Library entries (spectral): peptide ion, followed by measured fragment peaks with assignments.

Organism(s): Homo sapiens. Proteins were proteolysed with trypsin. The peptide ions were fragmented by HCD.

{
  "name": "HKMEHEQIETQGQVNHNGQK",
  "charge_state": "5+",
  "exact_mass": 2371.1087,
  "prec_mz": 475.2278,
  "mz": [110.072, 129.103, 130.087, 136.471, 147.113, 149.045, 152.034, 167.055, 169.061, 186.087, 214.118, 221.085, 225.043, 230.113, 239.096, 295.104, 297.120, 299.062, 313.114, 330.160, 332.155, 336.170, 355.074, 359.688, 369.123, 389.699, 398.707, 421.536, 422.205, 446.234, 447.191, 451.702, 452.695, 453.733, 460.707, 464.819, 465.222, 465.735, 468.222, 468.423, 468.620, 468.828, 471.624, 482.736, 491.247, 503.249, 517.247, 538.751, 546.768, 581.767, 582.781, 605.801, 606.298, 623.293, 631.800, 632.302, 680.315, 697.335, 707.313, 836.376, 981.479, 1460.395, 1637.744, 2082.229],
  "intensity": [0.283, 0.278, 0.050, 0.039, 0.060, 0.048, 0.035, 0.069, 0.047, 0.188, 0.036, 0.208, 0.078, 0.063, 0.682, 0.649, 0.064, 0.275, 0.066, 0.109, 0.078, 0.055, 0.048, 0.049, 1.000, 0.065, 0.096, 0.102, 0.085, 0.074, 0.061, 0.090, 0.067, 0.087, 0.922, 0.063, 0.117, 0.115, 0.177, 0.069, 0.085, 0.073, 0.068, 0.113, 0.655, 0.101, 0.695, 0.080, 0.480, 0.373, 0.074, 0.071, 0.097, 0.209, 0.095, 0.193, 0.084, 0.202, 0.109, 0.062, 0.080, 0.063, 0.069, 0.073],
  "annotation": ["imm H", "y1-H2O", "y1-NH3", "", "y1", "", "", "", "", "internal QG", "internal VN", "", "", "internal TQ", "", "", "", "", "", "", "b5^2", "", "", "", "", "", "y7^2", "", "", "y4", "", "b7-H2O^2", "", "", "b7^2", "", "internal VNHN", "", "", "", "", "", "prec-H2O^5", "y9-NH3^2", "y9^2", "", "b8^2", "", "y10-NH3^2", "b9^2", "", "y11^2", "y11^2 iso1", "b10-H2O^2", "", "b10^2", "y6-NH3", "y6", "", "", "y9", "", "", ""]
}
Chance of being right: 0.99